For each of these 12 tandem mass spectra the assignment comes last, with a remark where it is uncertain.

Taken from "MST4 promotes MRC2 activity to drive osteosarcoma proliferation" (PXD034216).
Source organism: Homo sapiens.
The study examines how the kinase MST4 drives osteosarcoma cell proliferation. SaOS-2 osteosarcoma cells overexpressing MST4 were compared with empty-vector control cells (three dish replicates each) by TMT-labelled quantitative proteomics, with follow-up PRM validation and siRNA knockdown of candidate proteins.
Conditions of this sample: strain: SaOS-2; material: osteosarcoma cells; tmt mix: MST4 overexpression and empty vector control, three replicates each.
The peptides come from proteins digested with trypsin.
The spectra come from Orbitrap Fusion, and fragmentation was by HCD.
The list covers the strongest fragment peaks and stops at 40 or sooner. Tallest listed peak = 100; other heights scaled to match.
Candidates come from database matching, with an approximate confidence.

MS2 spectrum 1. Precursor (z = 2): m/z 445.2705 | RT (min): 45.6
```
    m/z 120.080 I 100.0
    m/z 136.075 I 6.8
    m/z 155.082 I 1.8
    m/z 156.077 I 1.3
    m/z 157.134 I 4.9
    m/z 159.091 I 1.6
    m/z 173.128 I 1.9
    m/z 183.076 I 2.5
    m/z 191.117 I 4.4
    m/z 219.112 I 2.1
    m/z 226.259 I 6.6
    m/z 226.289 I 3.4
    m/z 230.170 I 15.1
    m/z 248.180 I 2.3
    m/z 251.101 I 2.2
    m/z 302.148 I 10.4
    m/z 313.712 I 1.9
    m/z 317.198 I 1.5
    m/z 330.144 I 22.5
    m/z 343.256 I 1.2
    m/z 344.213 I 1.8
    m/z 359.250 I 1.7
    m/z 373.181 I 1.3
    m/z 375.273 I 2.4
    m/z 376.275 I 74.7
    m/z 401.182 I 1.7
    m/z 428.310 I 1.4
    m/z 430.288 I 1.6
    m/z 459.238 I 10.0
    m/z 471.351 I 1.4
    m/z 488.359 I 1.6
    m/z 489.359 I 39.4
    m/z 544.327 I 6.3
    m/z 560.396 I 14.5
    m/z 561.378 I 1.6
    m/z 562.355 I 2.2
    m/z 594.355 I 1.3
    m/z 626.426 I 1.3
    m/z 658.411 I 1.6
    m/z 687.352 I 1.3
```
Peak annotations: no ion series assigned
Plausible peptides: unidentified

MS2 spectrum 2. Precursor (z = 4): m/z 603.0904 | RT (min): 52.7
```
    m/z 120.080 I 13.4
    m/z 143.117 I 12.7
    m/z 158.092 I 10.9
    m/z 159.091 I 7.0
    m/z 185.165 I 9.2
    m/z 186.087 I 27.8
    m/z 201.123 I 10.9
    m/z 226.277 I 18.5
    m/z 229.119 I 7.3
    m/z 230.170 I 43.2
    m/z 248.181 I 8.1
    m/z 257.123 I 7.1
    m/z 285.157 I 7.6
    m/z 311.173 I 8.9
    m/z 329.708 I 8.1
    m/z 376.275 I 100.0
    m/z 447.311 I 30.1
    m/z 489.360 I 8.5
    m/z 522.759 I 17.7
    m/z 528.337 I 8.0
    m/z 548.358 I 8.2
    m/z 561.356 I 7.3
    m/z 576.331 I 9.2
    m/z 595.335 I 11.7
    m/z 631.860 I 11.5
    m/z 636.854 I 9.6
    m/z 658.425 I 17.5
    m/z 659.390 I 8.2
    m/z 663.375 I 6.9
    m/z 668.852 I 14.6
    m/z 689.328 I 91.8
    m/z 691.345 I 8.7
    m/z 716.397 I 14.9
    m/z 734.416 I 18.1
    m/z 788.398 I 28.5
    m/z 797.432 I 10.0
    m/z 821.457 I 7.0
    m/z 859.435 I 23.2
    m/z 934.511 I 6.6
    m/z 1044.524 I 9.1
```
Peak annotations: no ion series assigned
Plausible peptides: no confident match

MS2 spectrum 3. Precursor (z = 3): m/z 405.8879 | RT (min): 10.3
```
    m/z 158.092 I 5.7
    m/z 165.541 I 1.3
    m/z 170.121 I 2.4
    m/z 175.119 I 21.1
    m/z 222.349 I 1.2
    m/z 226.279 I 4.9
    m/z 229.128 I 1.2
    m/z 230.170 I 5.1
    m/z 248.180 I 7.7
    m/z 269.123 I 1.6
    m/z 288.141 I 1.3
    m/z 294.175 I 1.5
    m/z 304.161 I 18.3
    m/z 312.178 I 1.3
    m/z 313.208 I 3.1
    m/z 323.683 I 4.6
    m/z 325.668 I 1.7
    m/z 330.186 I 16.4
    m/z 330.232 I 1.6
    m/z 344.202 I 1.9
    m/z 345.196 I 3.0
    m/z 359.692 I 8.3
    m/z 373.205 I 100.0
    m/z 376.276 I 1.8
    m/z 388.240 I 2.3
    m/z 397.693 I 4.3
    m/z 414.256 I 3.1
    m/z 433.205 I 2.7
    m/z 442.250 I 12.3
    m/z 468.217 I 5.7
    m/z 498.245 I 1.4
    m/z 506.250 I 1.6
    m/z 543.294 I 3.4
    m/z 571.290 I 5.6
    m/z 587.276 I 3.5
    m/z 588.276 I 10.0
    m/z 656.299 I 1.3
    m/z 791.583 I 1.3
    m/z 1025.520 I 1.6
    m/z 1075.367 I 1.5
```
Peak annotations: no ion series assigned
Plausible peptides: unassigned

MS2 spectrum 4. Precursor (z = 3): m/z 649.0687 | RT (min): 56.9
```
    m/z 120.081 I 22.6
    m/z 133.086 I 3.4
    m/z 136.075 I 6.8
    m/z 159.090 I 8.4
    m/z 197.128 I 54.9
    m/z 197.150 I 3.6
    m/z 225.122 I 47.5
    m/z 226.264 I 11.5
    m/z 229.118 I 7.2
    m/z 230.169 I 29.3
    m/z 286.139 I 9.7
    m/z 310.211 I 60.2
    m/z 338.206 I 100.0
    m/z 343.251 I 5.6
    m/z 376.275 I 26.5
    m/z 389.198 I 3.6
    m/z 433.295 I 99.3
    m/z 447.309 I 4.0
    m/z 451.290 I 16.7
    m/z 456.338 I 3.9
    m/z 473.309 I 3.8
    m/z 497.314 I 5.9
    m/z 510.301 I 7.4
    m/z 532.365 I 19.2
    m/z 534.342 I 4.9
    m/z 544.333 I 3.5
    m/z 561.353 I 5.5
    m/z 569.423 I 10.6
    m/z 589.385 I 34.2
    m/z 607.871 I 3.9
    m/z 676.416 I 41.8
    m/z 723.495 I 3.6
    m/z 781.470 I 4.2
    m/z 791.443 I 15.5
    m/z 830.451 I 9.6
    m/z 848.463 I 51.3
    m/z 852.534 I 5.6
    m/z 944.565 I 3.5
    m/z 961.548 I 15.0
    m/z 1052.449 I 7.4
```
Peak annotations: no ion series assigned
Plausible peptides: no peptide assigned

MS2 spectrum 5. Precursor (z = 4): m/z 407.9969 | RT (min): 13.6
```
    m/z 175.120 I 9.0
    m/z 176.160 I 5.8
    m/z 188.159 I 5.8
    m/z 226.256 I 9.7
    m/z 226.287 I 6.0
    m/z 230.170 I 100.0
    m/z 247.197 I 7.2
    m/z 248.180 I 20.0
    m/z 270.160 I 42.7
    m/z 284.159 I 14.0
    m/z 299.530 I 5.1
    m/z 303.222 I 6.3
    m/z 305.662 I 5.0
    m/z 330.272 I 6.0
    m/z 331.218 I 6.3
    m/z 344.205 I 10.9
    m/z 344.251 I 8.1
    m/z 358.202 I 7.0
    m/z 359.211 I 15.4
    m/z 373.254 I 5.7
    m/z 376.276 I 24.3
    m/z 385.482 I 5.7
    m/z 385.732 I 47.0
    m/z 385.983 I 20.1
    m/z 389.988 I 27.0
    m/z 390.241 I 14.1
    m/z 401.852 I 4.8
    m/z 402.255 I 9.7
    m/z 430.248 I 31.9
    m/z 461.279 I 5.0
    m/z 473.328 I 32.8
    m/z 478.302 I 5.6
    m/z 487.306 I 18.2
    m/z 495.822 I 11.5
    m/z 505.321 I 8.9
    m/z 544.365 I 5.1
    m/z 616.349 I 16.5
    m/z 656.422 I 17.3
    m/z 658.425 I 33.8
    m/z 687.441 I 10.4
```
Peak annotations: no ion series assigned
Plausible peptides: not identified

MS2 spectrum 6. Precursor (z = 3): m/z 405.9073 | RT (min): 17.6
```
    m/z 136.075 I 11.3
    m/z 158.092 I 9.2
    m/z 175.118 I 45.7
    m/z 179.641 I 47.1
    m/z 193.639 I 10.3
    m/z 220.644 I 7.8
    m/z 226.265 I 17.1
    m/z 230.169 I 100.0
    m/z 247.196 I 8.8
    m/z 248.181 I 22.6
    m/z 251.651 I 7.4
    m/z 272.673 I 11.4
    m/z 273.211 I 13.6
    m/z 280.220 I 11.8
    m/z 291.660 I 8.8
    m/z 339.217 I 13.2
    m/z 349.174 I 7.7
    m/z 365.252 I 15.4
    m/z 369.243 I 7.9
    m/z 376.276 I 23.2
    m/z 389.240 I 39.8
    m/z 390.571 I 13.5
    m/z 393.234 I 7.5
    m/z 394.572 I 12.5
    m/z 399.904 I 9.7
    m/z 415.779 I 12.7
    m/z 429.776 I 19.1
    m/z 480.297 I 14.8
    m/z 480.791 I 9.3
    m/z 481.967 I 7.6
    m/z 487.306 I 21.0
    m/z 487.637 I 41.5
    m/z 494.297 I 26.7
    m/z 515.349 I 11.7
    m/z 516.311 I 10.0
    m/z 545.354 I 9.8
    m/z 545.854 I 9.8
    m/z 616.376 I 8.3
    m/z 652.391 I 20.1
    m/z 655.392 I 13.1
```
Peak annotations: no ion series assigned
Plausible peptides: none found

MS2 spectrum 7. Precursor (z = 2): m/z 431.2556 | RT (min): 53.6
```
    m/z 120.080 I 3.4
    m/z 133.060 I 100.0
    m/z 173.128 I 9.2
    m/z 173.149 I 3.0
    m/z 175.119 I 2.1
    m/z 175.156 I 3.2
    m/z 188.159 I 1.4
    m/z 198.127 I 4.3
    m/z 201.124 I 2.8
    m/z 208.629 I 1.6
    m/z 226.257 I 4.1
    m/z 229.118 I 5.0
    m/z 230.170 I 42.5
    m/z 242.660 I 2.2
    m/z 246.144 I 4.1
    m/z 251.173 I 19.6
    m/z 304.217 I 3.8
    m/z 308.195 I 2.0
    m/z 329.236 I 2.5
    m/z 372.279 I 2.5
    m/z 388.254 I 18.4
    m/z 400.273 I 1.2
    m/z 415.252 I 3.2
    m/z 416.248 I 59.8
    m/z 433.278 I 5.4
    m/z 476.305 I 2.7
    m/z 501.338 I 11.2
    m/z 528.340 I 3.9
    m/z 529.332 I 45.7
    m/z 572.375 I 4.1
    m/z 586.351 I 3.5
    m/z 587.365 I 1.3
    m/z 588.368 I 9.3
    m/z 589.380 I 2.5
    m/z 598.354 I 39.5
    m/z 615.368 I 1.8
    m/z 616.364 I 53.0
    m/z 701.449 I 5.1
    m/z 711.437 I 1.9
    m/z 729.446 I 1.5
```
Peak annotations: no ion series assigned
Plausible peptides: no confident match

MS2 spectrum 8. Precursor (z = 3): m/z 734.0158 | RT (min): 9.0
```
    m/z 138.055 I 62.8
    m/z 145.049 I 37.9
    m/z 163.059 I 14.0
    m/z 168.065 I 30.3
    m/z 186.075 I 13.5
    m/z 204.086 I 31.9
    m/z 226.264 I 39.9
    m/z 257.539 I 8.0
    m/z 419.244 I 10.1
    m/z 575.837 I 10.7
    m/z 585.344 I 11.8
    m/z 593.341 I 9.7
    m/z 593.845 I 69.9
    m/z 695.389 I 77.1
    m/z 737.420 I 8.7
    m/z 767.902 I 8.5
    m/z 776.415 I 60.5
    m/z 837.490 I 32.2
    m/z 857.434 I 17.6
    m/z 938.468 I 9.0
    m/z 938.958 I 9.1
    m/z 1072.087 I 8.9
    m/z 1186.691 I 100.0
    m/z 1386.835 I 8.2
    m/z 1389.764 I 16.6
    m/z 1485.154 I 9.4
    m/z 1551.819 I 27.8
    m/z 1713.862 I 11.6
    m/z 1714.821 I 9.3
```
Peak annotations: no ion series assigned
Plausible peptides: no peptide assigned

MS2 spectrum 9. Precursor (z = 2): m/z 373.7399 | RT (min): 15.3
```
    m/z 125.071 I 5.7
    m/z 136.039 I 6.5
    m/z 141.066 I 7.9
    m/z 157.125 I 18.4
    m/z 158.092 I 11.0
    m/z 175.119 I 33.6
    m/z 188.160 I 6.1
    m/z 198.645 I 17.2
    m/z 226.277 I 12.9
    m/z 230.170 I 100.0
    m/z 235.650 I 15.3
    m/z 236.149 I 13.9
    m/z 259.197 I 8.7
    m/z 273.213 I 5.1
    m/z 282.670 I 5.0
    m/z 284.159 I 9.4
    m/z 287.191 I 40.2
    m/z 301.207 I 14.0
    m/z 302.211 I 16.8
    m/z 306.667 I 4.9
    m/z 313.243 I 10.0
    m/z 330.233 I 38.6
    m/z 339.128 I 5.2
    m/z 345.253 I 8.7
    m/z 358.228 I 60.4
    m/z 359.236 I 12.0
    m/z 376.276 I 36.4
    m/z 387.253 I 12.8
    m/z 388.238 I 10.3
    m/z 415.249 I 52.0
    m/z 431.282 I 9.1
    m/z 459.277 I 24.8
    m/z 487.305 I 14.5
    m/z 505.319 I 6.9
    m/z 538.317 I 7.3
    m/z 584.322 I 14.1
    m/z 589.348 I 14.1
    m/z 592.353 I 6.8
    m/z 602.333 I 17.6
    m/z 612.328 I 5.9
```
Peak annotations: no ion series assigned
Plausible peptides: none found

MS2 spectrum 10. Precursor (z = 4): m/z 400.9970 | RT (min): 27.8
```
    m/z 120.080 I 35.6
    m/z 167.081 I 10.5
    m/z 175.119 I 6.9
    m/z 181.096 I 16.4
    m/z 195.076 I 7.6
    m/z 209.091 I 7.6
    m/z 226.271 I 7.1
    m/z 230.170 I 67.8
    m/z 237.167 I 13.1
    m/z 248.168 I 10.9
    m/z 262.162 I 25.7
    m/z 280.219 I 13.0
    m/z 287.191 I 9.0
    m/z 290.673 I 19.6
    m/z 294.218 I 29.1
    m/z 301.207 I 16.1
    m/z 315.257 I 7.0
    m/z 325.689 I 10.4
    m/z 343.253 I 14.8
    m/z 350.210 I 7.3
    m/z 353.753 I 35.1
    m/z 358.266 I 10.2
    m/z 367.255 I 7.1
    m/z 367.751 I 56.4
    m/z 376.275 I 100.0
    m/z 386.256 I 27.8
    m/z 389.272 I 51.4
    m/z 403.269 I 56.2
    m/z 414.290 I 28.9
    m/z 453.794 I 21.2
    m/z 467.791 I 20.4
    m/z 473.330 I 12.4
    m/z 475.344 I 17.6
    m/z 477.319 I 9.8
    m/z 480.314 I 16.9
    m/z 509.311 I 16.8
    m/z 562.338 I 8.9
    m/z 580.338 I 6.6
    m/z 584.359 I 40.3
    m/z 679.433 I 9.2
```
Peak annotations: no ion series assigned
Plausible peptides: no peptide assigned

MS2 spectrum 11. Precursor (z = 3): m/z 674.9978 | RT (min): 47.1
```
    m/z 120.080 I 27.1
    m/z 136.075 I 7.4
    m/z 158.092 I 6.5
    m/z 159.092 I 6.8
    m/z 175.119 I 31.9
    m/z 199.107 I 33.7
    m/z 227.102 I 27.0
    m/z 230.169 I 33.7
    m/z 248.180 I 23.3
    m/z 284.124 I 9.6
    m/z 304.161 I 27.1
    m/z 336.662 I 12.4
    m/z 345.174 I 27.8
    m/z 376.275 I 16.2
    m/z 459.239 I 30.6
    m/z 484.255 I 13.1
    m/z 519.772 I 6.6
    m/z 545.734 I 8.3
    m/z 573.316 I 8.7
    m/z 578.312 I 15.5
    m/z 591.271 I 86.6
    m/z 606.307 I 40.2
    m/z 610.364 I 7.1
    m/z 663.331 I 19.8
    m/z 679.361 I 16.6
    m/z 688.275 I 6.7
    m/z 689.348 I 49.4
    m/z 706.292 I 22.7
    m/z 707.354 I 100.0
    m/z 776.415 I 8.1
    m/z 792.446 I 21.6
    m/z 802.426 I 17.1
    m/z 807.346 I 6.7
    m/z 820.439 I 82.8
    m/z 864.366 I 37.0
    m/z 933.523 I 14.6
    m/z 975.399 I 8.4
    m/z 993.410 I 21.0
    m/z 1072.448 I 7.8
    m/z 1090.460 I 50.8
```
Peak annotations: no ion series assigned
Plausible peptides: no confident match

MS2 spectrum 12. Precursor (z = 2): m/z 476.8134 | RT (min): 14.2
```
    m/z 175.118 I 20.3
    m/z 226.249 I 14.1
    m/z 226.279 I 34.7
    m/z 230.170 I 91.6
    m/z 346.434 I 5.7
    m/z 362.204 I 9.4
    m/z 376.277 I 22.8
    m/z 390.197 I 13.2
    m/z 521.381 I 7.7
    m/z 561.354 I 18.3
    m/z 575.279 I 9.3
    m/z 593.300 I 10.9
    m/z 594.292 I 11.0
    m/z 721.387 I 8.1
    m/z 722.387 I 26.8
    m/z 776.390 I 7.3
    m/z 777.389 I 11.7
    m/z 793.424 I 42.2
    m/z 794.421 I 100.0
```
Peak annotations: no ion series assigned
Plausible peptides: none found